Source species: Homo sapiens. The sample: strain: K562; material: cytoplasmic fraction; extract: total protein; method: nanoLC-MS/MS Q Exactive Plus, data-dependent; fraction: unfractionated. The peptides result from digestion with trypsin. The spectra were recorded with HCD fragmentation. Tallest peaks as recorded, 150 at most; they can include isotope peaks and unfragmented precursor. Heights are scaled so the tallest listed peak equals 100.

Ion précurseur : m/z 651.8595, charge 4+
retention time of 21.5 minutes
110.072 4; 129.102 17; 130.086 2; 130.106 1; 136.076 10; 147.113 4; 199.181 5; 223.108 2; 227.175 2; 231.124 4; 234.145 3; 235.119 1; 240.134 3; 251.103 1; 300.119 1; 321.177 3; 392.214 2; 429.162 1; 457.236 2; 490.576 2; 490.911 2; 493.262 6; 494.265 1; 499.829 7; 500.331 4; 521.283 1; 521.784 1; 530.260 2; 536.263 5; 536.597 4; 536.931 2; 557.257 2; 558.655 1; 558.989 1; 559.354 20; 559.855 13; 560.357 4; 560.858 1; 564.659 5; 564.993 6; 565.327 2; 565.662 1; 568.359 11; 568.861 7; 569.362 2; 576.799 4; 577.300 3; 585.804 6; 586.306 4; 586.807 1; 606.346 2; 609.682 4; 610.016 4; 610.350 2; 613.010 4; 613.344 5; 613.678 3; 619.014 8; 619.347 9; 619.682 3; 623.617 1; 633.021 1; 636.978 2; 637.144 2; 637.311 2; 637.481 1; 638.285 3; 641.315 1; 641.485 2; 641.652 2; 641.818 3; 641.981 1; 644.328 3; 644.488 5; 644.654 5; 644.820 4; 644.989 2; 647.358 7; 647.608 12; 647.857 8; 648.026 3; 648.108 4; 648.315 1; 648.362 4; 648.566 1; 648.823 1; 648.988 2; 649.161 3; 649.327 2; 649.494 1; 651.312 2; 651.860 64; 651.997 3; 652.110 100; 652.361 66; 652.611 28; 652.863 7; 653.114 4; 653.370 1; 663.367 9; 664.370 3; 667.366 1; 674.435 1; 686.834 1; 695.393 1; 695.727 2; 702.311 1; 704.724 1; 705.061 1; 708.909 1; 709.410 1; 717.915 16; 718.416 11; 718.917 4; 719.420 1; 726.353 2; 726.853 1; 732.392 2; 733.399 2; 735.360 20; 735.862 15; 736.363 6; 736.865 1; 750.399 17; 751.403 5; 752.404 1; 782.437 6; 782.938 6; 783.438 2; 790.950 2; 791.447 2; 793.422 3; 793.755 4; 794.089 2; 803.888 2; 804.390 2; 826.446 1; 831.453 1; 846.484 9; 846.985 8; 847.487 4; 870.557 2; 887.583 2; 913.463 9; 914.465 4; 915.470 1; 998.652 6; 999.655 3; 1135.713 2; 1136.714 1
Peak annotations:
- 147.113: y1 +K
- 234.145: y2 +S
- 321.177: y3 +S
- 392.214: y4 +A
- 493.262: y5 +T
- 606.346: y6 +L
- 663.367: y7 +G
- 750.399: y8 +S
- 913.463: y9 +Y
- 457.236: y9(2+)
- 521.283: y10(2+) +K
- 585.804: y11(2+) +E
- 686.834: y13(2+) +SD
- 735.360: y14(2+) +P
- 490.576: y14(3+)
- 803.888: y15(2+) +H
- 536.263: y15(3+)
- 644.328: y18(3+) +PVK
- 793.422: y21(3+) +YRK
- 227.175: b2 +II
- 674.435: b5 +YRK
- 870.557: b7 +PV
- 998.652: b8 +K
- 499.829: b8(2+)
- 1135.713: b9 +H
- 568.359: b9(2+)
- 717.915: b12(2+) +PSD
- 782.437: b13(2+) +E
- 846.484: b14(2+) +K
- 564.659: b14(3+)
- 619.014: b15(3+) +Y
- 648.026: b16(3+) +S
- 704.724: b18(3+) +GL
- 129.102: y1-H2O
- 130.086: y1-NH3
- 732.392: y8-H2O
- 576.799: y11-H2O(2+)
- 726.353: y14-H2O(2+)
- 559.354: b9-H2O(2+)
- 708.909: b12-H2O(2+)
- 199.181: a2
- 647.358: precursor-H2O(4+)
- 647.608: precursor-NH3(4+)
- 651.860: precursor(4+)
- 223.108: YS-CO internal
- 235.119: HP internal
- 251.103: YS internal
- 300.119: PSD internal
- 429.162: PSDE internal
- 557.257: PSDEK internal
- 110.072: imm H
- 136.076: imm Y
- 130.106: y1-H2O M+1
- 490.911: y14(3+) M+1
- 494.265: y5 M+1
- 500.331: b8(2+) M+1
- 521.784: y10(2+) M+1
- 536.597: y15(3+) M+1
- 536.931: y15(3+) M+2
- 559.855: b9-H2O(2+) M+1
- 560.357: b9-H2O(2+) M+2
- 560.858: b9-H2O(2+) M+3
- 564.993: b14(3+) M+1
- 565.327: b14(3+) M+2
- 565.662: b14(3+) M+3
- 568.861: b9(2+) M+1
- 569.362: b9(2+) M+2
- 577.300: y11-H2O(2+) M+1
- 586.306: y11(2+) M+1
- 586.807: y11(2+) M+2
- 619.347: b15(3+) M+1
- 619.682: b15(3+) M+2
- 647.857: precursor-NH3(4+) M+1
- 648.108: precursor-NH3(4+) M+2
- 648.362: precursor-NH3(4+) M+3
- 652.110: precursor(4+) M+1
- 652.361: precursor(4+) M+2
- 652.611: precursor(4+) M+3
- 664.370: y7 M+1
- 705.061: b18(3+) M+1
- 709.410: b12-H2O(2+) M+1
- 718.416: b12(2+) M+1
- 718.917: b12(2+) M+2
- 719.420: b12(2+) M+3
- 726.853: y14-H2O(2+) M+1
- 733.399: y8-H2O M+1
- 735.862: y14(2+) M+1
- 736.363: y14(2+) M+2
- 736.865: y14(2+) M+3
- 751.403: y8 M+1
- 752.404: y8 M+2
- 782.938: b13(2+) M+1
- 783.438: b13(2+) M+2
- 793.755: y21(3+) M+1
- 794.089: y21(3+) M+2
- 804.390: y15(2+) M+1
- 846.985: b14(2+) M+1
- 847.487: b14(2+) M+2
- 914.465: y9 M+1
- 915.470: y9 M+2
- 999.655: b8 M+1
- 1136.714: b9 M+1
First choice: IIYRKPVKHPSDEKYSGLTASSK
Probability: 99%
Theoretical neutral mass: 2603.4071 Da; Precursor mass error: +0.7 ppm; Explained intensity: 86%; Protein match: Uncharacterized protein KIAA1143 (KIAA1143, Q96AT1); Residues: 95-117; Species: Homo sapiens